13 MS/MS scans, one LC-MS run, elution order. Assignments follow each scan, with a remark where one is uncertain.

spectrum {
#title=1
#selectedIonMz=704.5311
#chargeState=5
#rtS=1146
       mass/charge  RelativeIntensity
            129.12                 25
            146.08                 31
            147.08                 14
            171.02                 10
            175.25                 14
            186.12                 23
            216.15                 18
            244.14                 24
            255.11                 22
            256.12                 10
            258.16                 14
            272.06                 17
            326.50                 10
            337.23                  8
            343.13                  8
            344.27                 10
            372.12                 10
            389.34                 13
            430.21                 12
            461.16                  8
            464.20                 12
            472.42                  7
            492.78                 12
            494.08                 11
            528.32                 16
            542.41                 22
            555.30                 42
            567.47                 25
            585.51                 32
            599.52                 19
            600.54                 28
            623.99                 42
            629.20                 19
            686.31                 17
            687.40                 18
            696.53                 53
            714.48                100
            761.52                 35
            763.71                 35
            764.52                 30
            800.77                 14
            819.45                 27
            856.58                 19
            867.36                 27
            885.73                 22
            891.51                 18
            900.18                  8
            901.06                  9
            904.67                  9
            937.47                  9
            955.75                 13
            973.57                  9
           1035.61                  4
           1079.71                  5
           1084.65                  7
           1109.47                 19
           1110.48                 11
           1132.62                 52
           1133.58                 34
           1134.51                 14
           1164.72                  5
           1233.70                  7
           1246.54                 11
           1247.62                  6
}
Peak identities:
389.34 y3 +LEK
585.51 y5 +PV
819.45 y7 +PH
1035.61 y9 +SE
1132.62 y10 +P
1233.70 y11 +T
761.52 y15(2+)
904.67 y18(2+) +SQA
472.42 b5
464.20 b9(2+)
492.78 b10(2+) +G
542.41 b11(2+) +V
714.48 b15(2+)
763.71 b16(2+) +V
856.58 b18(2+) +GQ
900.18 b19(2+) +S
901.06 b29(3+)
129.12 y1-H2O
258.16 y2-H2O
1133.58 y10+i
Putative peptide: NRGSGFGHNGVDGN[+0.9840]GVGQSQAGSGSTPSEPHPVLEK
Confidence in the match: uncertain, 60%
Competing matches: NRGSGFGHN[+0.9840]GVDGNGVGQSQAGSGSTPSEPHPVLEK - outside chance, 10%; N[+0.9840]RGSGFGHNGVDGNGVGQSQAGSGSTPSEPHPVLEK - outside chance, 10%
These differ only in where the modification sits.

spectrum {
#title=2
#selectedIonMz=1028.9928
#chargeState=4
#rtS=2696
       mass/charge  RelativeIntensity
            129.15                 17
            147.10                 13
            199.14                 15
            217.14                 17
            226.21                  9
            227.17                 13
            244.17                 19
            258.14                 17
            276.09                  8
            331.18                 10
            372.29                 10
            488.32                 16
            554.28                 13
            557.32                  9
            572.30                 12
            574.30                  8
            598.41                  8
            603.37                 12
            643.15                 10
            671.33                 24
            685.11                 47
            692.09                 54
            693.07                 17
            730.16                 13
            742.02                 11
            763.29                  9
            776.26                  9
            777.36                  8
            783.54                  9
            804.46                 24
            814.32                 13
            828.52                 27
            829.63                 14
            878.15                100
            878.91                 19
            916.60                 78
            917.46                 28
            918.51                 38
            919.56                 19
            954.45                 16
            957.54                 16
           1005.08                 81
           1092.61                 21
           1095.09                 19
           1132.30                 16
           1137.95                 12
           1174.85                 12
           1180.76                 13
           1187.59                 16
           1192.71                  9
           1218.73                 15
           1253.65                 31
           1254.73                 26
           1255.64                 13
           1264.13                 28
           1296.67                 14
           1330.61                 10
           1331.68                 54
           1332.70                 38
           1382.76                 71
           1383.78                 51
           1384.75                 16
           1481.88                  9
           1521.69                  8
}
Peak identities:
147.10 y1 +K
276.09 y2 +E
488.32 y4 +VL
603.37 y5 +D
828.52 y7 +PK
957.54 y8 +E
1382.76 y12
692.09 y12(2+)
1481.88 y13 +V
685.11 y20(3+)
1137.95 y31(3+)
217.14 b2 +SE
331.18 b3 +N
574.30 b5 +EN
1330.61 b11
129.15 y1-H2O
258.14 y2-H2O
372.29 y3-NH3
199.14 b2-H2O
814.32 b7-NH3
829.63 y7+i
1383.78 y12+i
Putative peptide: SENENQEQIEESKEQQEPSSGGSVVPTVQEPKDVLEK with an M+1 precursor
Confidence in the match: probable, 90%

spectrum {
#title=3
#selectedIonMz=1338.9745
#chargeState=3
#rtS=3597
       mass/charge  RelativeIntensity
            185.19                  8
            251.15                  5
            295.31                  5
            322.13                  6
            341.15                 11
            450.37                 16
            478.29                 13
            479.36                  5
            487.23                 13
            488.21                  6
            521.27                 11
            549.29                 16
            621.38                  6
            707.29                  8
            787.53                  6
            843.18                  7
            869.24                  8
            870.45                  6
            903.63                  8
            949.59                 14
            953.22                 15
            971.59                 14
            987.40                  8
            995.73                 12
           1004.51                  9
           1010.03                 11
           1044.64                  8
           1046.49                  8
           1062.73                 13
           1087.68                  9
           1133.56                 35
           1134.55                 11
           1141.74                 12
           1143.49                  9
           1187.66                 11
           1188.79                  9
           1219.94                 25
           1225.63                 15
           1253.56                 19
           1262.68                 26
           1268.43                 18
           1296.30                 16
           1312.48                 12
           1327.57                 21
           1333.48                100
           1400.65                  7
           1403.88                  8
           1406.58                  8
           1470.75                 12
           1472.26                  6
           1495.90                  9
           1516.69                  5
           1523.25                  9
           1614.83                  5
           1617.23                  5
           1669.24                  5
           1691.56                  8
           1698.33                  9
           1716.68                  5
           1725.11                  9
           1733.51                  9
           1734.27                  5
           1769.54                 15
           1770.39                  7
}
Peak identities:
450.37 y3 +FRK
971.59 y7
1187.66 y9 +SE
1403.88 y23(2+)
1698.33 y28(2+)
1769.54 y30(2+) +AA
1225.63 y31(3+) +H
341.15 b3 +VLQ
478.29 b4 +H
549.29 b5 +A
949.59 b9
1062.73 b10 +L
1010.03 b18(2+)
1046.49 y17-H2O(2+)
185.19 a2
1044.64 b10-H2O or b19-H2O(2+)
1219.94 b22(2+) or y31-H2O(3+)
1268.43 y32(3+) or b23-NH3(2+)
479.36 b4+i
Putative peptide: VLQHAASNKLFEGEN[+0.9840]EHLSSMNNYLSETYQEFRK
Confidence in the match: favoured, 75%
Competing matches: VLQHAASNKLFEGENEHLSSMNNYLSETYQEFRK with an M+1 precursor - outside chance, 10%
Either deamidation, or the instrument picked a heavier isotope.

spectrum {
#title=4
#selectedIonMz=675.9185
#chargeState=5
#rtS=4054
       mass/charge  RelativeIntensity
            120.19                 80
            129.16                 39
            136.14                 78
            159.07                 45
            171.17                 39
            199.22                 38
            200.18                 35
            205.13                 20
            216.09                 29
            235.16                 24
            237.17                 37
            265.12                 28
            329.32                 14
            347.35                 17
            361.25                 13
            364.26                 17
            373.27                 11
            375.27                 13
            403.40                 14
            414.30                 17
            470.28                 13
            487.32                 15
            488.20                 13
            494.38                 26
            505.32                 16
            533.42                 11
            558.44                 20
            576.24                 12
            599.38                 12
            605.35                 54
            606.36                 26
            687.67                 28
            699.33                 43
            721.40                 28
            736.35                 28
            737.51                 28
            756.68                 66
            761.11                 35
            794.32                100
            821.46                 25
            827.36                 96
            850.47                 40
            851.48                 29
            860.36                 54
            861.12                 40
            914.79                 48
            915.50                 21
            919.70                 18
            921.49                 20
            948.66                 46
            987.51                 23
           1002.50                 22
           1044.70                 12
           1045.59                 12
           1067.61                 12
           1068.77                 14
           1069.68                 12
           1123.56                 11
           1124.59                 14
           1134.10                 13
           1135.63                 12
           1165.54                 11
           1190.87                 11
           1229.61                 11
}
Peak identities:
361.25 y2 +WR
605.35 y4 +PF
736.35 y5 +M
850.47 y6 +N
987.51 y7 +H
494.38 y7(2+)
558.44 y8(2+) +Q
699.33 y17(3+)
756.68 y19(3+) +GD
1190.87 y20(2+) +I
794.32 y20(3+)
827.36 y21(3+) +V
914.79 y23(3+) +YV
948.66 y24(3+) +T
205.13 b2 +FG
533.42 b5 +TNI
1165.54 b11
1002.50 b18(2+)
505.32 a5
860.36 y22(3+) or b16-H2O(2+)
120.19 F immonium
136.14 Y immonium
159.07 W immonium
606.36 y4+i
Putative peptide: FGTNITYVVIGDGRDEEHAAN[+0.9840]QHNMPFWR
Confidence in the match: outside chance, 35%
Competing matches: FGTN[+0.9840]ITYVVIGDGRDEEHAANQHNMPFWR - outside chance, 25%; FGTNITYVVIGDGRDEEHAANQ[+0.9840]HNMPFWR - outside chance, 20%
These differ only in where the modification sits.

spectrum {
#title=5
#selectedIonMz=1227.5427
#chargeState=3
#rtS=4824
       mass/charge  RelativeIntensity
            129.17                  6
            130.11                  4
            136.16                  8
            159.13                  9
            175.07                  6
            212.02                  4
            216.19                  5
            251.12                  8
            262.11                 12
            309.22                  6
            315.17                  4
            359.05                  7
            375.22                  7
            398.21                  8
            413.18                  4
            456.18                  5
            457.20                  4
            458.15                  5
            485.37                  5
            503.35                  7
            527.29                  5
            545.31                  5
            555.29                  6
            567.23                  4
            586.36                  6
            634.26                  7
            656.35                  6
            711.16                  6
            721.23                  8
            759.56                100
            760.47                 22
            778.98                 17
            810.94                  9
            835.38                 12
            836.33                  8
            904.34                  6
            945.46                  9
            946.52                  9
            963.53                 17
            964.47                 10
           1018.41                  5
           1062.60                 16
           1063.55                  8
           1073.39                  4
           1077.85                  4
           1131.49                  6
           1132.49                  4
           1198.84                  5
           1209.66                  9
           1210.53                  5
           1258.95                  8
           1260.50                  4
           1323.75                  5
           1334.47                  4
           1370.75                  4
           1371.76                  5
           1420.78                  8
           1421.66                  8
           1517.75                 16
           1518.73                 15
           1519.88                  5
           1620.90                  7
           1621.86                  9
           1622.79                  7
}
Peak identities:
175.07 y1 +R
262.11 y2 +S
375.22 y3 +L
503.35 y4 +Q
634.26 y5 +M
721.23 y6 +S
835.38 y7 +N
963.53 y8 +Q
1062.60 y9 +V
1209.66 y10 +F
1323.75 y11 +N
1420.78 y12 +P
1517.75 y13 +P
759.56 y13(2+)
904.34 b7
1018.41 b8 +N
1131.49 b9 +L
1260.50 b10 +E
485.37 y4-H2O
945.46 y8-H2O
946.52 y8-NH3
413.18 a4
136.16 Y immonium
159.13 W immonium
836.33 y7+i
964.47 y8+i
1063.55 y9+i
1132.49 b9+i
1421.66 y12+i
1518.73 y13+i
Putative peptide: GGYYYYHNLETQEGGWDEPPNFVQNSMQLSR with an M+1 precursor
Confidence in the match: favoured, 65%
Competing matches: GGYYYYHNLETQ[+0.9840]EGGWDEPPNFVQNSMQLSR - outside chance, 15%

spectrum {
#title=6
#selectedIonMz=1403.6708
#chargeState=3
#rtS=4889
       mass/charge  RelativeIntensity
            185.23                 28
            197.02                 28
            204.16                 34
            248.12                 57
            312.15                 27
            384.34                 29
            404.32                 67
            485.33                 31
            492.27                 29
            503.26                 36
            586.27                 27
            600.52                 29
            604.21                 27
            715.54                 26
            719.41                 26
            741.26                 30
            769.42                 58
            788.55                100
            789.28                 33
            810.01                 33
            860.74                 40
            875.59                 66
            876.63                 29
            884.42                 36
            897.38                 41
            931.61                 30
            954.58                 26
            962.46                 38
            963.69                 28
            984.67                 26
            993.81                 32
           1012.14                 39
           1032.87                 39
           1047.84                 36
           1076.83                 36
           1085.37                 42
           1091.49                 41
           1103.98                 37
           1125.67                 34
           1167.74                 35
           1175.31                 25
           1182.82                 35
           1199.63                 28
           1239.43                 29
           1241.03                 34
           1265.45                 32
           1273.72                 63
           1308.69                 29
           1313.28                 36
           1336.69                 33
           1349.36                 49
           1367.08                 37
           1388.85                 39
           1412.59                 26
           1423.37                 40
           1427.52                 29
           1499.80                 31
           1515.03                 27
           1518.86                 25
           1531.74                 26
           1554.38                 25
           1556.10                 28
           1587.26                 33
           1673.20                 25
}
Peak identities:
248.12 y2 +TK
404.32 y4 +GV
503.26 y5 +V
604.21 y6 +T
788.55 y8 +PS
875.59 y9 +S
962.46 y10 +S
1125.67 y11 +Y
384.34 b3 +RNL
485.33 b4 +T
769.42 b7 +NGL
954.58 b9 +NA
1199.63 b11 +NM
600.52 b11(2+)
1531.74 b14 +GFQ
586.27 y6-H2O
876.63 y9+i
Putative peptide: RNLTNGLNANMGFQTSGFNMPVNTNQNFYSSPSTVGVTK with an M+1 precursor
Confidence in the match: probable, 85%

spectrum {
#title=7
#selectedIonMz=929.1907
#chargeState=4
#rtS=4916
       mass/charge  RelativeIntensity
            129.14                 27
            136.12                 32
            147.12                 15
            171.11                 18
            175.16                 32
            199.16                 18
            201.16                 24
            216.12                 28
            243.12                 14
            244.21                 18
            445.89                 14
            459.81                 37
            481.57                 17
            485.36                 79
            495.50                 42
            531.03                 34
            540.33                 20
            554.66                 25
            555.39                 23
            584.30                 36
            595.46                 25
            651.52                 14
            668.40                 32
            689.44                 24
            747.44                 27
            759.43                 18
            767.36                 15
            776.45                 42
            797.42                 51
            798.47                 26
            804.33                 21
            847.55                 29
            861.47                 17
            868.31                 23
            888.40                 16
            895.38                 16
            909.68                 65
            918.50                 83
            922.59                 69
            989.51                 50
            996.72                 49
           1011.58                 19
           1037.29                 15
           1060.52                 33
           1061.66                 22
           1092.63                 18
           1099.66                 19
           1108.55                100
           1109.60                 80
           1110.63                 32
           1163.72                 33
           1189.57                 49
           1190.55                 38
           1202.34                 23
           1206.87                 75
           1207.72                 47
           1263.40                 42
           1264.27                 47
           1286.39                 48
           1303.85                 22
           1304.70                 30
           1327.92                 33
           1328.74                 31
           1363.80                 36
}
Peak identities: -
Putative peptide: none found

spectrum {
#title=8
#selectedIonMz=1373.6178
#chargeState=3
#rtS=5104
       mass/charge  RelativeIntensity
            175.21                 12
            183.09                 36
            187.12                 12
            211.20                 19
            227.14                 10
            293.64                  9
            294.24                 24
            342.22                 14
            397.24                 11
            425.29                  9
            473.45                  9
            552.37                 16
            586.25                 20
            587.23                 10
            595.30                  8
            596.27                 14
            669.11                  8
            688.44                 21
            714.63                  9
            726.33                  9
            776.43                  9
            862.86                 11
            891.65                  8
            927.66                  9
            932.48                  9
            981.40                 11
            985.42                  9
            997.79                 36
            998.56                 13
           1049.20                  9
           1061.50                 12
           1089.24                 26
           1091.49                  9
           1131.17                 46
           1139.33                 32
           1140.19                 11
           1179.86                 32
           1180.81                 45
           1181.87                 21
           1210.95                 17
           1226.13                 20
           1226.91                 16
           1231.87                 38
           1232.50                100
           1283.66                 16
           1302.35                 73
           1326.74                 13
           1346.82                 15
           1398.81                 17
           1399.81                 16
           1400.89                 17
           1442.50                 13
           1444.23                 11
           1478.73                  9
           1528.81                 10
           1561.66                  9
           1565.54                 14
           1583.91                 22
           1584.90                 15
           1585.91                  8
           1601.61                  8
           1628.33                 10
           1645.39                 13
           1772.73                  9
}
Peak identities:
175.21 y1 +R
688.44 y6
932.48 y8 +ED
1061.50 y9 +E
595.30 y10(2+) +Q
1139.33 y19(2+)
1346.82 y23(2+)
1231.87 y32(3+)
1302.35 y34(3+) +PL
425.29 b4
1400.89 b25(2+)
1772.73 b31(2+)
294.24 b3-H2O
187.12 a2
397.24 a4
1283.66 a12
Putative peptide: LTPLPEDNSMNVDQDGDPSDRM[+15.9949]EVQEQEEDISSLIR with an M+1 precursor
Confidence in the match: outside chance, 25%
Competing matches: LTPLPEDNSMNVDQDGDPSDRM[+15.9949]EVQ[+0.9840]EQEEDISSLIR - outside chance, 15%; LTPLPEDNSMN[+0.9840]VDQDGDPSDRM[+15.9949]EVQEQEEDISSLIR - outside chance, 15%; LTPLPEDN[+0.9840]SMNVDQDGDPSDRM[+15.9949]EVQEQEEDISSLIR - outside chance, 10%

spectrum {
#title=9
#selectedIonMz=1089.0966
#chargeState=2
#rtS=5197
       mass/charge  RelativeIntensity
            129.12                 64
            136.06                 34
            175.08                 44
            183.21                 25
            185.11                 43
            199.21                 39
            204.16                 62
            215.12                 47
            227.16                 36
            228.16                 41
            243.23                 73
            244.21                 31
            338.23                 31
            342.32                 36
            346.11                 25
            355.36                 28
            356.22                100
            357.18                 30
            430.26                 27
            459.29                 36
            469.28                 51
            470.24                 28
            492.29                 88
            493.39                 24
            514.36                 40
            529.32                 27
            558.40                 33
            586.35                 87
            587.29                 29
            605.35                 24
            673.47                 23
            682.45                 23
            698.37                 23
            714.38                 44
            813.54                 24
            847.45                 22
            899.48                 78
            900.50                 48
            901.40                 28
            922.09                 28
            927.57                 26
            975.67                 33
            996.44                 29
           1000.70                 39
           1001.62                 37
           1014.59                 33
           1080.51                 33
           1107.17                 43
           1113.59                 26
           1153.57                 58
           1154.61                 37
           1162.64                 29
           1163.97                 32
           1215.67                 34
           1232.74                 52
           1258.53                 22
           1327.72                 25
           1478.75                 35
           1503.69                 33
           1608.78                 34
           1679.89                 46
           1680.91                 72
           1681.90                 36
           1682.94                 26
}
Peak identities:
175.08 y1 +R
338.23 y2 +Y
492.29 y4 +PG
605.35 y5 +I
975.67 y8 +ELK
1232.74 y11 +ASV
129.12 b2 +GA
228.16 b3 +V
927.57 b10-NH3
136.06 Y immonium
493.39 y4+i
Putative peptide: GAVFEGLGNVASVELKIPGYR with an M+1 precursor
Confidence in the match: probable, 90%

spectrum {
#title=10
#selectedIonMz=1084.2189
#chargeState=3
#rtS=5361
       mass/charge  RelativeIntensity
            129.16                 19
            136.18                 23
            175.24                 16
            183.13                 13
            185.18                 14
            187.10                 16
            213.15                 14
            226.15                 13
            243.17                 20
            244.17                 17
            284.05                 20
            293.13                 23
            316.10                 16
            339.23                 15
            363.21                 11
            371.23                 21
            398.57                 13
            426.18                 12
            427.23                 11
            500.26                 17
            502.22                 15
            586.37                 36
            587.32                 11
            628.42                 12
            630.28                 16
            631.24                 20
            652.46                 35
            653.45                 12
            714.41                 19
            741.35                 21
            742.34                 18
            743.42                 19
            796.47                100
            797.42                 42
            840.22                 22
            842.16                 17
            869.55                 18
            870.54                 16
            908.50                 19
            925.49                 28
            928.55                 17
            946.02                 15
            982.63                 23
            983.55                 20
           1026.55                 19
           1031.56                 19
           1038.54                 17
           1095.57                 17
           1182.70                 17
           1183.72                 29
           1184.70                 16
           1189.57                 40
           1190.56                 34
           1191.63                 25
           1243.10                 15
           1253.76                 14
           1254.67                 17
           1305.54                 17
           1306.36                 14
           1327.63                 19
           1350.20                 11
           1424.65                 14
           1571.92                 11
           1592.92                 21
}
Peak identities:
175.24 y1 +R
363.21 y3 +GM
500.26 y4 +H
628.42 y5 +Q
741.35 y6 +L
371.23 y6(2+)
869.55 y7 +Q
1095.57 y9 +IL
1182.70 y10 +S
1253.76 y11 +A
796.47 y14(2+) +PLQ
840.22 y15(2+) +S
925.49 y17(2+) +AV
1026.55 b8
1189.57 b9 +Y
1571.92 b13
339.23 b3-H2O
129.16 a1
982.63 y8 or y18(2+)
136.18 Y immonium
1190.56 b9+i
Putative peptide: RLSEEYTFYPDAVSPLQASILQLQHGMR with an M+1 precursor
Confidence in the match: probable, 90%

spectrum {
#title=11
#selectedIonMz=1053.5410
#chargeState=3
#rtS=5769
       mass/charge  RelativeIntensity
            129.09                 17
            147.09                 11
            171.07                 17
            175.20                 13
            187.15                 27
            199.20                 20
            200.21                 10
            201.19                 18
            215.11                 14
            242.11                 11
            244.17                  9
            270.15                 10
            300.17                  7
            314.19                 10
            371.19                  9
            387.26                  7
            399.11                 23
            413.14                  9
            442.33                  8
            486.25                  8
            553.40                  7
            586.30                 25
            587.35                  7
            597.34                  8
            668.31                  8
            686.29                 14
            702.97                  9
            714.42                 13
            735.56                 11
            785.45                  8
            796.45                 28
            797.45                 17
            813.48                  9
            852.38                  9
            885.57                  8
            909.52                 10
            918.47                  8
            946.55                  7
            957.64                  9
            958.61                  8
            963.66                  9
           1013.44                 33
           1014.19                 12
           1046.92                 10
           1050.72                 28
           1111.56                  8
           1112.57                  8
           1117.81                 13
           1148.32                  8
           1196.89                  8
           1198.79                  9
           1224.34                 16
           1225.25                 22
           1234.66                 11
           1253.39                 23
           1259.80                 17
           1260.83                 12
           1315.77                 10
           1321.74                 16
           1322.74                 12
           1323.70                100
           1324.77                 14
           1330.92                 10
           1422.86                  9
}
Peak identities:
147.09 y1 +K
796.45 y7
909.52 y8 +L
1234.66 y11 +PVE
1321.74 y12 +S
1224.34 y22(2+)
1259.80 y23(2+) +A
1323.70 y24(2+) +Q
199.20 b2 +VV
270.15 b3 +A
399.11 b4 +E
129.09 y1-H2O
852.38 b9-NH3
171.07 a2
242.11 a3
963.66 y17(2+) or y26(3+)
797.45 y7+i
1322.74 y12+i
Putative peptide: VVAELQAGTCFINNYNVSPVELPFGGYKK with an M+1 precursor
Confidence in the match: probable, 90%

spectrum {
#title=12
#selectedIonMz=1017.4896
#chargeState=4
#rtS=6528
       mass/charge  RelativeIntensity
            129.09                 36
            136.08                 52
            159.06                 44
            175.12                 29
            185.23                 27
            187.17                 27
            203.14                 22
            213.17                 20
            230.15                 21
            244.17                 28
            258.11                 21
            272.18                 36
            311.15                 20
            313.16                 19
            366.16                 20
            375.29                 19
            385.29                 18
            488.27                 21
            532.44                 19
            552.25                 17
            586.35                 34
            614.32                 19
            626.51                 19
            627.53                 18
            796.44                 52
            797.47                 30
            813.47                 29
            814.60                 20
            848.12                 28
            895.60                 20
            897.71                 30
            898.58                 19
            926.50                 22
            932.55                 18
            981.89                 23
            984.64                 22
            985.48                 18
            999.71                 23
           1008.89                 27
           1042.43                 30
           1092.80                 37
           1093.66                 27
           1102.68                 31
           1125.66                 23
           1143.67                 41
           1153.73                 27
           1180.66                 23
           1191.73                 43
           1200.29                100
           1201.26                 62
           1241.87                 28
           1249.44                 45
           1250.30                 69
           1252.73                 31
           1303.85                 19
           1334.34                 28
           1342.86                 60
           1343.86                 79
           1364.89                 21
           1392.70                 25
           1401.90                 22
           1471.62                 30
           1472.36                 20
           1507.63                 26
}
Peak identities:
175.12 y1 +R
1252.73 y12
848.12 y16(2+)
897.71 y17(2+) +V
1092.80 y20(2+) +YN[+0.9840]I
1143.67 y21(2+) +T
1250.30 y23(2+) +VN
1392.70 y25(2+) +VW
1471.62 y27(2+) +GT
981.89 y27(3+)
1507.63 y28(2+) +A
203.14 b2 +AM
366.16 b3 +Y
614.32 b5 +FT
813.47 b7 +QA
926.50 b8 +L
1125.66 b10 +QA
385.29 y4-H2O
1334.34 y24-H2O(2+)
185.23 b2-H2O
796.44 b7-NH3
1364.89 b13-H2O
136.08 Y immonium
159.06 W immonium
797.47 b7-NH3+i
Putative peptide: AMYFTQALQAGTVWVNTYN[+0.9840]IVTCHTPFGGFKESGNGR
Confidence in the match: uncertain, 40%
Competing matches: AMYFTQALQAGTVWVNTYNIVTCHTPFGGFKESGNGR with an M+1 precursor - outside chance, 30%; AMYFTQALQAGTVWVN[+0.9840]TYNIVTCHTPFGGFKESGNGR - outside chance, 5%

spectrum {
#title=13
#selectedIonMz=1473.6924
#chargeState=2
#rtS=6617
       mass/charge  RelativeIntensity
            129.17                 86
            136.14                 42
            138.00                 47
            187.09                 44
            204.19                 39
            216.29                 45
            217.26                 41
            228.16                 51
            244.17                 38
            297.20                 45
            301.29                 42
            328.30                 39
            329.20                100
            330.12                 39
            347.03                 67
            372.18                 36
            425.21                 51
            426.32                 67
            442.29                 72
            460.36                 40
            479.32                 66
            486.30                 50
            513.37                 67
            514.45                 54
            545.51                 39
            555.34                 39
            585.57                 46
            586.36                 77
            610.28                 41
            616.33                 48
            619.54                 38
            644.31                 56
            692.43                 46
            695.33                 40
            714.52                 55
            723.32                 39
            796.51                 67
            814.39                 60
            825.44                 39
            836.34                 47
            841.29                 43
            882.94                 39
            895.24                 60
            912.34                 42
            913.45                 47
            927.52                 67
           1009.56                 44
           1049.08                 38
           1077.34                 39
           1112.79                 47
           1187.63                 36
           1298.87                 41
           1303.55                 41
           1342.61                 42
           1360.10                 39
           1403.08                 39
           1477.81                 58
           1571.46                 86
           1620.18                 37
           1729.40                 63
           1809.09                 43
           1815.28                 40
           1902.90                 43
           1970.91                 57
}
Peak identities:
479.32 y4
610.28 y5 +M
723.32 y6 +L
895.24 y8 +AT
1187.63 y10 +EY
1902.90 y17
347.03 b3 +MNT
460.36 b4 +L
644.31 b6 +LA
136.14 Y immonium
Putative peptide: MNTLLANGEVPGLFEGDEYATLMTQCK with an M+1 precursor
Confidence in the match: probable, 85%

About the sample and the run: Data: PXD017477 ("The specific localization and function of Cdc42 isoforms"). The sample originates from Homo sapiens. Conditions of this sample: strain: HEK; material: cell lysate; extract: GFP-Trap immunoprecipitation, on-bead trypsin/LysC digest; time: 2 days after transfection. Proteins were digested with trypsin. Spectra from Orbitrap Fusion, fragmentation method HCD. MS2 resolution: low (0.5 m/z tolerance).